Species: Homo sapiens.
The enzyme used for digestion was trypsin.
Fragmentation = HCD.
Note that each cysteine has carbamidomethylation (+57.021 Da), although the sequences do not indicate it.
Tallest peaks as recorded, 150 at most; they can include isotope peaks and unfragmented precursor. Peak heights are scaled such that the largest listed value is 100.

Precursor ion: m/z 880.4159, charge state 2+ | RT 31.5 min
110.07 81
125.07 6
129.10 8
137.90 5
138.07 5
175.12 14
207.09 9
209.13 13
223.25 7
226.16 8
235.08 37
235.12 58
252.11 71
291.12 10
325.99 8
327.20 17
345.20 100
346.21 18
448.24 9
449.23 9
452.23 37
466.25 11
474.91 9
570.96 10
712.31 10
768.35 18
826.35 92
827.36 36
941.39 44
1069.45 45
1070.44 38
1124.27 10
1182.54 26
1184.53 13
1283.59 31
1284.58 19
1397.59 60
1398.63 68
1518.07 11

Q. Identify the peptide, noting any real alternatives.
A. KPHNTIQDNMENYR (confident)

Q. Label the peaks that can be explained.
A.
345.20	b3-H2O
826.35	y6
110.07	H immonium
252.11	int. HN
1397.59	y11
235.12	int. PH
1069.45	y8
941.39	y7
1070.44	y8 13C
452.23	y3
827.36	y6 13C
1283.59	y10
1182.54	y9
346.21	b3-H2O 13C
175.12	y1
209.13	b2-NH3
466.25	int. HNTI
712.31	y5
226.16	b2

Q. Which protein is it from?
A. Zinc finger imprinted 2 (ZIM2, Q9NZV7), residues 114 to 127 (other genes whose proteins hold it: 1).

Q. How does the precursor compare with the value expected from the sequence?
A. The calculated m/z comes out at 880.4127, for an error of +3.7 ppm.